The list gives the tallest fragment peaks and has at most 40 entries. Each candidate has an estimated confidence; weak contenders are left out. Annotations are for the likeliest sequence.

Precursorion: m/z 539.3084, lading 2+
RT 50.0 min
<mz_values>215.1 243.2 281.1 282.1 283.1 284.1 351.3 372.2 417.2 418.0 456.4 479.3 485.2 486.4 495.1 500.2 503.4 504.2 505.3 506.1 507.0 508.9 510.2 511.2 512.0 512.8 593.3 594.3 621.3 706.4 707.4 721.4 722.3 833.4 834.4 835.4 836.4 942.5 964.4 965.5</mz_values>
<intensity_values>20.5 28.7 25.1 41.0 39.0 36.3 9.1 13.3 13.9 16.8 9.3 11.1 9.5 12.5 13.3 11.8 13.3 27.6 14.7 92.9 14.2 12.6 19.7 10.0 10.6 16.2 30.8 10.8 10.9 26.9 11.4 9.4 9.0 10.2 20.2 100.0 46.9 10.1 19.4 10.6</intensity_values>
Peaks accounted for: y_3 at 351.3 | y_4 at 479.3 | y_5 at 593.3 | y_6 at 706.4 | y_7 at 835.4 | y_8 at 964.4 | b_2 at 243.2 | b_3 at 372.2 | b_4 at 485.2 | a_2 at 215.1 | y_5 iso1 at 594.3 | y_6 iso1 at 707.4 | y_7 iso1 at 836.4 | y_8 iso1 at 965.5
Potential peptides:
* IEELNQSLK(+4) | 0.99
Mods: a SILAC label on K9; Molecular formula: C46H76[2H]4N12O17; Calculated monoisotopic mass: 1076.6015 Da; Precursor error: +0.6 ppm; Matched intensity: 40%; Backbone bonds with an ion: 6 of 8; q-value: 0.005; Source protein: VPS35 endosomal protein-sorting factor-like (VPS35L, Q7Z3J2); Taxon: Homo sapiens; Residues the ladder does not order: S7-K9

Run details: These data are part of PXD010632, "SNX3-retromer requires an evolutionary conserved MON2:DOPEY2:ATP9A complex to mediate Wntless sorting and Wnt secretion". The sample was obtained from Homo sapiens. The sample: strain: RPE-1; material: cell lysate; extract: GFP nanotrap immunoprecipitation; silac channels: GFP (light), GFP-SNX3 (medium), GFP-SNX12 (heavy). Peptides were generated by digestion with trypsin. Note that the data were acquired on LTQ Orbitrap Velos with CID fragmentation. The fragment scans are low resolution (about ±0.5 m/z).